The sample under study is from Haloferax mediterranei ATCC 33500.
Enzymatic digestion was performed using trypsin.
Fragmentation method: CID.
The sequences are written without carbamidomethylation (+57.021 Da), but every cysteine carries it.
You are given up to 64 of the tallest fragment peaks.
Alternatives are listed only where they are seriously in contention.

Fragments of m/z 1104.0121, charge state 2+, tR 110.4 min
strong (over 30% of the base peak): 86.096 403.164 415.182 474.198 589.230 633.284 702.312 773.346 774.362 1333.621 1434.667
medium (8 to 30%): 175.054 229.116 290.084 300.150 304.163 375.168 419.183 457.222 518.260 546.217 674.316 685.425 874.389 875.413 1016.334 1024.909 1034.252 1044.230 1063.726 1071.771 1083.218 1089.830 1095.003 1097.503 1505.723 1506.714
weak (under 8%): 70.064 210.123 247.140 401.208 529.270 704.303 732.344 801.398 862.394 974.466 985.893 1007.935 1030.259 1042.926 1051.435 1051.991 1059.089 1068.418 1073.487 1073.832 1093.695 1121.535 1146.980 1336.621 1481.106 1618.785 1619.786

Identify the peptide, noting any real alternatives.
(+43.01)-MDIADIATPDFIEVDVDER
How sure: 0.90

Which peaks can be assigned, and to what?
70.064 -> imm. P | 86.096 -> imm. L/I | 175.054 -> b1 | 229.116 -> DI internal | 290.084 -> b2 | 304.163 -> y2 | 375.168 -> a3 | 403.164 -> b3 | 415.182 -> DIAD internal | 419.183 -> y3 | 474.198 -> b4 | 518.260 -> y4 | 589.230 -> b5 | 633.284 -> y5 | 674.316 -> a6 | 702.312 -> b6 | 732.344 -> y6 | 773.346 -> b7 | 801.398 -> y14-NH3++ | 874.389 -> b8 | 974.466 -> y8 | 1095.003 -> precursor-H2O++ | 1121.535 -> y9 | 1333.621 -> y11 | 1434.667 -> y12 | 1505.723 -> y13 | 1506.714 -> y13 isotope | 1618.785 -> y14 | 1619.786 -> y14 isotope